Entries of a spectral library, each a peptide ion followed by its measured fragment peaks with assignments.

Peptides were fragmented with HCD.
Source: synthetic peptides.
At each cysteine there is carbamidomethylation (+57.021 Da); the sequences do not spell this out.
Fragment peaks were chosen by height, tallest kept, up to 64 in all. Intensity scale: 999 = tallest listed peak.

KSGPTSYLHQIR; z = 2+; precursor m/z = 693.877
    (110.071 183) (immonium H)
    (120.080 103)
    (129.102 999)
    (130.086 182)
    (147.113 306)
    (155.081 69) (internal GP)
    (175.118 294) (y1+)
    (198.124 85) (b2-H2O+)
    (211.107 82)
    (216.134 105) (b2+)
    (228.135 252)
    (256.129 69) (b3-NH3+)
    (258.146 77)
    (288.203 134) (y2+)
    (325.153 76)
    (416.262 244) (y3+)
    (457.209 94)
    (464.261 79)
    (475.221 104)
    (530.275 139)
    (553.321 430) (y4+)
    (556.296 82)
    (557.802 226) (y9++)
    (558.312 113)
    (579.811 138)
    (586.313 668) (y10++)
    (620.321 115)
    (620.820 151) (y11-H2O++)
    (621.328 173)
    (628.313 80)
    (628.815 91)
    (629.830 576) (y11++)
    (636.831 120)
    (661.837 100)
    (662.327 151)
    (666.413 328)
    (675.323 123)
    (676.345 152)
    (684.351 103)
    (684.875 615) (precursor-H2O++)
    (685.374 622) (precursor-H2O++ 13C)
    (685.868 214)
    (690.242 92)
    (721.356 79) (b7+)
    (829.465 344) (y6+)
    (830.481 149)
    (861.432 107)
    (905.454 80)
    (916.499 454) (y7+)
    (922.480 131)
    (923.468 76)
    (971.496 95) (b9+)
    (1005.384 84)
    (1017.549 205) (y8+)
    (1018.571 101)
    (1059.546 177)
    (1092.426 78)
    (1099.554 71) (b10+)
    (1110.578 74)
    (1114.605 288) (y9+)
    (1171.622 447) (y10+)
    (1212.623 117)
    (1240.638 133) (y11-H2O+)
    (1258.655 866) (y11+)
Reliability: very strong, 99%

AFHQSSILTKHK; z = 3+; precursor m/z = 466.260
    (110.071 814) (immonium H)
    (120.081 421) (immonium F)
    (126.055 200)
    (129.102 999) (y1-H2O+)
    (130.086 134) (y1-NH3+)
    (147.112 131) (y1+)
    (154.050 197)
    (155.093 105)
    (156.077 225)
    (171.076 190)
    (175.119 499)
    (183.113 101)
    (189.087 542)
    (191.118 218) (a2+)
    (212.139 102)
    (217.081 195)
    (230.128 106)
    (230.150 135)
    (231.125 389)
    (249.098 83)
    (266.125 247)
    (266.161 576) (y2-H2O+)
    (276.170 157)
    (284.171 703) (y2+)
    (285.133 127)
    (315.648 102)
    (338.158 123) (b3-H2O+)
    (349.198 120)
    (356.171 303) (b3+)
    (357.168 100)
    (373.198 84)
    (387.207 83)
    (397.698 133)
    (404.188 566)
    (412.266 96) (y3+)
    (422.175 89)
    (440.188 112) (internal HQSS)
    (452.230 93)
    (462.282 170)
    (470.239 97)
    (484.230 178) (b4+)
    (513.314 356) (y4+)
    (515.218 132)
    (527.247 92)
    (533.230 157)
    (550.264 92)
    (553.260 116)
    (571.262 124) (b5+)
    (584.268 167)
    (584.772 175)
    (608.395 102)
    (622.273 179)
    (624.264 92)
    (626.398 321) (y5+)
    (630.283 983)
    (632.778 124)
    (633.278 139)
    (640.282 293) (b6-H2O+)
    (641.288 355)
    (658.294 176) (b6+)
    (713.321 282)
    (753.366 120) (b7-H2O+)
    (777.358 250)
    (841.417 104)
Reliability: very strong, 99%